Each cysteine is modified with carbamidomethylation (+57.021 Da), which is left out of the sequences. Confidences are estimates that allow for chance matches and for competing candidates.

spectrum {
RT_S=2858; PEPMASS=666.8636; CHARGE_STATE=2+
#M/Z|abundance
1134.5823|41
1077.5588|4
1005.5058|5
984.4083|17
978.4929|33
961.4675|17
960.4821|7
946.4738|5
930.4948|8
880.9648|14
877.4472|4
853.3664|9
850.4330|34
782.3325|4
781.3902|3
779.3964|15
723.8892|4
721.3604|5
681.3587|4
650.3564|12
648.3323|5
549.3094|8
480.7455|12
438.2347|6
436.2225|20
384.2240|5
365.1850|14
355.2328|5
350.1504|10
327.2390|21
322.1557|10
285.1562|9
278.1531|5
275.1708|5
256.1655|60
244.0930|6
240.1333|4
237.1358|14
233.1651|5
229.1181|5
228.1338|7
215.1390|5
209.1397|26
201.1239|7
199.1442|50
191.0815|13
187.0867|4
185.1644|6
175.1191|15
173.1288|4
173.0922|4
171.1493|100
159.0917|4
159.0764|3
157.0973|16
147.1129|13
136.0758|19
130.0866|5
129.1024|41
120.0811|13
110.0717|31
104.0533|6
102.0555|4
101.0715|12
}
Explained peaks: 147.1129 is y1 +K, 278.1531 is y2 +M, 365.1850 is y3 +S, 436.2225 is y4 +A, 549.3094 is y5 +I, 650.3564 is y6 +T, 779.3964 is y7 +E, 850.4330 is y8 +A, 978.4929 is y9 +Q, 1077.5588 is y10 +V, 1134.5823 is y11 +G, 199.1442 is b2 +VV, 256.1655 is b3 +G, 355.2328 is b4 +V, 129.1024 is y1-H2O, 130.0866 is y1-NH3, 960.4821 is y9-H2O, 961.4675 is y9-NH3, 480.7455 is y9-H2O++, 171.1493 is a2, 327.2390 is a4, 157.0973 is int. VG, 159.0764 is int. AS, 215.1390 is int. TI, 228.1338 is int. VQ, 285.1562 is int. GVQ, 384.2240 is int. VGVQ, 101.0715 is imm(Q), 102.0555 is imm(E), 104.0533 is imm(M)
Match: VVGVQAETIASMK (prob. 0.99)
Elemental formula: C57H101N15O19S | Theoretical neutral mass: 1331.7119 Da | Matched intensity: 66% | Bonds covered: 11 of 12 | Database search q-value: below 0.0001 | Protein's organism: Myxococcus xanthus | Measured neutral mass: 1331.713 Da | Residues whose order the peaks leave open: none

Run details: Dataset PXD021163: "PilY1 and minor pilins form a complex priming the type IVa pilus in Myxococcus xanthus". Taxon: Myxococcus xanthus DK 1622. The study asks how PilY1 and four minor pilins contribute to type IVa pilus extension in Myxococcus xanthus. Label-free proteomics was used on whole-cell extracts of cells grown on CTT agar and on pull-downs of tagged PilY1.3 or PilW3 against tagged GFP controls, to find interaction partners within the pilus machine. Recorded for this sample: strain: DK1622 derivative. Enzyme: trypsin. Spectra from Q Exactive.